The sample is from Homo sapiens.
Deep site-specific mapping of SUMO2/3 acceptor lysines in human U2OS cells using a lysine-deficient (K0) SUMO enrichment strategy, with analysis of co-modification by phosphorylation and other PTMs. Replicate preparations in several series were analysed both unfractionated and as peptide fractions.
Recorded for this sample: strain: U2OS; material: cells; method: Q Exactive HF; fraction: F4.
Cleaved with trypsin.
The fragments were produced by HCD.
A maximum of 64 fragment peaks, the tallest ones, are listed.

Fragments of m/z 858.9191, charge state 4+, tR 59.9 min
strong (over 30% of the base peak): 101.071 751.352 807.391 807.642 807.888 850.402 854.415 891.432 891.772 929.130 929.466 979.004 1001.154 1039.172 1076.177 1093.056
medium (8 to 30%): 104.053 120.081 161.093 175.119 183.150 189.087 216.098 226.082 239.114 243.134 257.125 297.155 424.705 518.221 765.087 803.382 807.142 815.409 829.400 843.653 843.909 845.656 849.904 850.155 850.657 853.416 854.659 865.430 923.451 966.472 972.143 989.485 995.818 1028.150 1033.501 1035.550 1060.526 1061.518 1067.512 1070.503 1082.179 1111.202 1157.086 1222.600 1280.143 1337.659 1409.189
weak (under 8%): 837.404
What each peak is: 175.12 [y1 +R], 929.47 [y14++], 979.00 [y15++ +V], 1035.55 [y16++ +L], 1093.06 [y17++ +D], 1157.09 [y18++ +Q], 1222.60 [y19++ +M], 815.41 [y19+++], 853.42 [y20+++ +N], 891.43 [y21+++ +N], 929.13 [y22+++ +L], 972.14 [y23+++ +E], 1001.15 [y24+++ +S], 1039.17 [y25+++ +N], 189.09 [b2 +TS], 518.22 [b5 +QNS], 161.09 [a2], 854.42 [precursor-NH3++++], 101.07 [immonium Q], 104.05 [immonium M], 854.66 [precursor-NH3++++ isotope], 891.77 [y21+++ isotope]
Candidate peptides:
- TSQNSELNNMQDLVEDYKKKYEDEINKR as its M+1 isotope (90%)
Monoisotopic mass: 3430.6311 Da | Bonds covered: 14 of 27 | Protein match: Keratin, type II cytoskeletal 2 epidermal (KRT2, P35908) | Observed mass: 3431.647 Da (M+1 peak) | Order not fixed by the main ion series: T1-S2, E15-K27